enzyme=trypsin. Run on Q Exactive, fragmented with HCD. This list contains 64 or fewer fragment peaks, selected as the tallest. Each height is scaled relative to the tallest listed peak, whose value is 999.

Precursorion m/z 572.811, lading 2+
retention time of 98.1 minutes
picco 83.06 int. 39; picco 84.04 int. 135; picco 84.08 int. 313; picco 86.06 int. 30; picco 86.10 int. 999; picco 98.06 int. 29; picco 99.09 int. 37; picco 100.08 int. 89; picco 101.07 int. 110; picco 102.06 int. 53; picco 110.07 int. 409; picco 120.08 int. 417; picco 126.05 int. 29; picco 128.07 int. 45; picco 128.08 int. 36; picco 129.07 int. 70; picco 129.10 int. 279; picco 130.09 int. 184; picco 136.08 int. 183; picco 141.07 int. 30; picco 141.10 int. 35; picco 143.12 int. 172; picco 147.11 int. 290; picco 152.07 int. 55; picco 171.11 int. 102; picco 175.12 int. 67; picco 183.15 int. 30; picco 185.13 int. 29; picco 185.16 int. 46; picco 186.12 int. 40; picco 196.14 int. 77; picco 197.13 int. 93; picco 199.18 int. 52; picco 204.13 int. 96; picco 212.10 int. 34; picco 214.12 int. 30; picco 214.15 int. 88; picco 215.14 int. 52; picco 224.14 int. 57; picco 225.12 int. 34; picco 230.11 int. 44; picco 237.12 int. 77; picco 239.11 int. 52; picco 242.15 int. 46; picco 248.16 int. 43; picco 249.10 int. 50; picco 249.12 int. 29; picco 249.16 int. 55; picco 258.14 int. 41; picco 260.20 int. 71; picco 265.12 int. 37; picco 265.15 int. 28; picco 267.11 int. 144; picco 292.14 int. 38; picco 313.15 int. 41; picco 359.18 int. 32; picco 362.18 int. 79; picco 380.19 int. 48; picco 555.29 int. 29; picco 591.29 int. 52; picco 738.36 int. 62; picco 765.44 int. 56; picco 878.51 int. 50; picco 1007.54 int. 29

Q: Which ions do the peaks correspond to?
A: 84.04 E-H2O immonium, 84.08 K-NH3 immonium, 86.10 L/I immonium, 102.06 E immonium, 110.07 H immonium, 120.08 F immonium, 129.10 y1-H2O, 130.09 y1-NH3, 147.11 y1, 212.10 int(PN), 239.11 a2, 249.10 b2-H2O, 260.20 y2, 267.11 b2, 362.18 b3-H2O, 380.19 b3, 591.29 b5, 738.36 b6, 765.44 y6, 878.51 y7, 1007.54 y8

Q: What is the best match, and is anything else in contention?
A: HELPNFFLK (confidence 99%)

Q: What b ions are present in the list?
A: b2, b3, b5 and b6.

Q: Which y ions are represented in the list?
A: y1, y2, y6, y7 and y8.

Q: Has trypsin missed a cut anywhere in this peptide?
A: No, none.

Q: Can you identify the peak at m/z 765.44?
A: Ion: y6. m/z: 765.44. Corresponds to the last 6 residues (PNFFLK), charge 1+.